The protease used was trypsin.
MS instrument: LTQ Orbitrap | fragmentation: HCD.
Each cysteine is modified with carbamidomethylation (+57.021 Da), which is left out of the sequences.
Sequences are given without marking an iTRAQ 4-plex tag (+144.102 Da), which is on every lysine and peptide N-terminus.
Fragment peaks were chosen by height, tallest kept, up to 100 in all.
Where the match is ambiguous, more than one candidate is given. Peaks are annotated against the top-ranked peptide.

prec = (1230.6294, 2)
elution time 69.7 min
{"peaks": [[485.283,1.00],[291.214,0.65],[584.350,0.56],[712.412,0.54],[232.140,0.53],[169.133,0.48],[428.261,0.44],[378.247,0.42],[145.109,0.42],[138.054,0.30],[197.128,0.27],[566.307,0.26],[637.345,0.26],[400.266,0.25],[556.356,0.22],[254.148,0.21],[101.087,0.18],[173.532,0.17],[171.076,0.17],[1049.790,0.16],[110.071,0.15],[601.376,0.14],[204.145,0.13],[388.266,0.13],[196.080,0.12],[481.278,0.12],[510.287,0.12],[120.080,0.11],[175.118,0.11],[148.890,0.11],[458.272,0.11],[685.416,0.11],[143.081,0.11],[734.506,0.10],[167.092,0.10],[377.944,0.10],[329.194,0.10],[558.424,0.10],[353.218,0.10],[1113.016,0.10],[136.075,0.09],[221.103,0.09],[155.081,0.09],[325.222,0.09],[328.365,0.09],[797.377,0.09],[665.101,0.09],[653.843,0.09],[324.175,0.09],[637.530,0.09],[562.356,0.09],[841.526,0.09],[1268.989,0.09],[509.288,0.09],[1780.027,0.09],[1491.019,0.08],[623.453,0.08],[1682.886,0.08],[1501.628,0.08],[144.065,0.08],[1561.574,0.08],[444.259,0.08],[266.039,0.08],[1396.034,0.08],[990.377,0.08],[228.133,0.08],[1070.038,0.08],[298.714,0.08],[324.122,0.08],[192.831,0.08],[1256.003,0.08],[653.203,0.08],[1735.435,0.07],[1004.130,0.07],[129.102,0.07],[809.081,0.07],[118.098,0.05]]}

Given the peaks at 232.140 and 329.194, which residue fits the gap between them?
The interval measures 97.054 and matches proline (P), residue mass 97.053.

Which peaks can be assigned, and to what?
  110.07 Imm-H
  120.08 Imm-F
  145.11 cleaved tag
  169.13 internal-PV-CO
  197.13 internal-PV
  204.15 a1
  228.13 internal-VQ
  232.14 b1
  254.15 internal-PVG
  291.21 y1
  329.19 b2
  353.22 internal-PVGV
  378.25 y2
  400.27 a3
  428.26 b3
  481.28 internal-PVGVQ
  485.28 b4
  509.29 y3
  556.36 a5
  566.31 y4
  584.35 b5
  637.35 y5
  712.41 b6
  797.38 y6

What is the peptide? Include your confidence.
SPVGVQPILNEHTFCAGMSK, probability 99%

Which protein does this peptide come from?
Haptoglobin (HP, P00738), residues 326 to 345.

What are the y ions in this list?
y1, y2, y3, y4, y5 and y6.

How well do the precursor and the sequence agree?
We calculate m/z 1230.6345, so the error is -4.2 ppm.